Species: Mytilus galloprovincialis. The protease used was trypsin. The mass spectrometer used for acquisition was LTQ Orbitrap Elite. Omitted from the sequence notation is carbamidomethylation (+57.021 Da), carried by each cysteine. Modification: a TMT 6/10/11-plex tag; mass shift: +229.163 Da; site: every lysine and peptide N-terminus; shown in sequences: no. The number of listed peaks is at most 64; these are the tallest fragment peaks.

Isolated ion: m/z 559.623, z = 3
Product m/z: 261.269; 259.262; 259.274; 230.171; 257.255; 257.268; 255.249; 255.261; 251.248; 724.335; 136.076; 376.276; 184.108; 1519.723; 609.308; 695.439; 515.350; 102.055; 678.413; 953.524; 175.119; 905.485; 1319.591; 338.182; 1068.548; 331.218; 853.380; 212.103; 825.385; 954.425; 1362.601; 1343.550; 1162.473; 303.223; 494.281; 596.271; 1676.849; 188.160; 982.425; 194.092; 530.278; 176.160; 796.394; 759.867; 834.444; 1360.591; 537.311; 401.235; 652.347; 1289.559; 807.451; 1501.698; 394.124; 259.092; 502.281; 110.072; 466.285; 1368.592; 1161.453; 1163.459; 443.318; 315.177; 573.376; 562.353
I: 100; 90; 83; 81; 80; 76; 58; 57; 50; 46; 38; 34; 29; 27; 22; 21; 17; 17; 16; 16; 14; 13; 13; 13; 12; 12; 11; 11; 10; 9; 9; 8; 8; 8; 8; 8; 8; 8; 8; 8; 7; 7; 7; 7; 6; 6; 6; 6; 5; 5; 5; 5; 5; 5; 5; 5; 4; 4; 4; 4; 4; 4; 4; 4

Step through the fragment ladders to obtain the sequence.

Converting the precursor at m/z 559.623 (3+) to neutral mass gives 1675.847 Da.

y series from the C-terminal end, starting value H2O + H+ (19.018):
y1 376.276: +357.258 = K(+229.16)
y3 695.439: +319.163 = a mass that would fit R + Y
y5 953.524: +258.085 = tentatively E + E
y6 1068.548: +115.024 = D
Difference between MH+ and the last y ion: 608.31 = an unresolved gap

b series from the N-terminal end, starting value H+ (1.007):
b1 331.218: +330.211 = T with the terminal +229.16
b2 494.281: +163.063 = Y
b3 609.308: +115.027 = D
b4 724.335: +115.027 = D
b5 853.380: +129.045 = E
b6 982.425: +129.045 = E
Between the last b ion and the whole peptide (MH+ - H2O): 676.42 = an unresolved gap

What the steps support is TYDDEE[319.163 Da]K; they leave the rest open.

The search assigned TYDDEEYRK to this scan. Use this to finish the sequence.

YR accounts for the 319.163 gap (calc. 319.164).
The peptide's calculated mass is 1675.846 Da.

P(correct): 0.99
Peak identities: 376.276 = y1, 695.439 = y3, 953.524 = y5, 1068.548 = y6, 331.218 = b1, 494.281 = b2, 609.308 = b3, 724.335 = b4, 853.380 = b5, 982.425 = b6, 515.350 = y2-NH3, 678.413 = y3-NH3, 807.451 = y4-NH3, 303.223 = a1, 466.285 = a2, 825.385 = a5, 954.425 = a6, 1676.849 = precursor, 394.124 = internal YDD, 102.055 = immonium E, 136.076 = immonium Y, 230.171 = whole tag